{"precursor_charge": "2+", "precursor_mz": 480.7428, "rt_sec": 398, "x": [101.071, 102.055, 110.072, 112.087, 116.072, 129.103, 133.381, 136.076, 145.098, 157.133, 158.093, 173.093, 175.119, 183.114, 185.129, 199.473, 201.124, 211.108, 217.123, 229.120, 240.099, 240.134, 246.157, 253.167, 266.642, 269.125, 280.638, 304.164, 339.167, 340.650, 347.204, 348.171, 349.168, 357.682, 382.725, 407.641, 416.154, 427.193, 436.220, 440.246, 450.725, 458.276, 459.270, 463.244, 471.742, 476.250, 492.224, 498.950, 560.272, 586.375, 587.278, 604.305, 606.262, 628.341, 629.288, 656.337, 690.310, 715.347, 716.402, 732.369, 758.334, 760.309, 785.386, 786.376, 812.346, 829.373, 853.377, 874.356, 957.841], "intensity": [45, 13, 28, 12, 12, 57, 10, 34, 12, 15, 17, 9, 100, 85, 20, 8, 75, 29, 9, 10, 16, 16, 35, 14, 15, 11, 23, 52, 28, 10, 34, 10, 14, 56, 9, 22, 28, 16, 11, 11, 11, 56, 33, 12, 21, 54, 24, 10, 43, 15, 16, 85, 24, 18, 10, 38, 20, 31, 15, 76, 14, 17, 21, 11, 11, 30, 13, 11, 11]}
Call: EVQQETAR
Reliability: 99%
Not ruled out: n/a
Monoisotopic mass: 959.4672 Da; Intensity explained: 42%; Protein: Methyl-accepting chemotaxis protein (SAMN02745219_00141, A0A1M6AH07); Location: 525-532; Termini: one end was not made by the enzyme; Stretches of unproven order: E1-V2
Ion assignments: 101.07 = imm(Q), 102.06 = a1, 112.09 = imm(R-NH3), 158.09 = y1-NH3, 175.12 = y1, 201.12 = a2, 211.11 = b2-H2O, 229.12 = b2, 246.16 = y2, 339.17 = b3-H2O, 347.20 = y3, 357.68 = y6-H2O^2+, 471.74 = parent-H2O^2+, 476.25 = y4, 587.28 = y5-NH3, 604.31 = y5, 715.35 = y6-NH3, 732.37 = y6, 786.38 = b7

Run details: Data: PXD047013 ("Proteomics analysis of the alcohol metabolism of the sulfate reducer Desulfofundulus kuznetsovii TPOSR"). The analysed material came from Desulfofundulus sp. TPOSR. Cell pellets sonicated in Tris-HCl, reduced (DTT), denatured (urea), alkylated (acrylamide), protein aggregation capture on magnetic beads, trypsin digestion, C8 cleanup; nanoLC C18 50 min gradient, Orbitrap Exploris 480 MS/MS, label-free quantification. Recorded for this sample: strain: TPOSR (DSM 110707); genome: GCF_011393055.1; material: cells; treatment: lactate (20 mM) as electron donor; time: mid-exponential phase. The digestion used trypsin. Mass spectrometer: Orbitrap Exploris 480. Fragmentation method: HCD.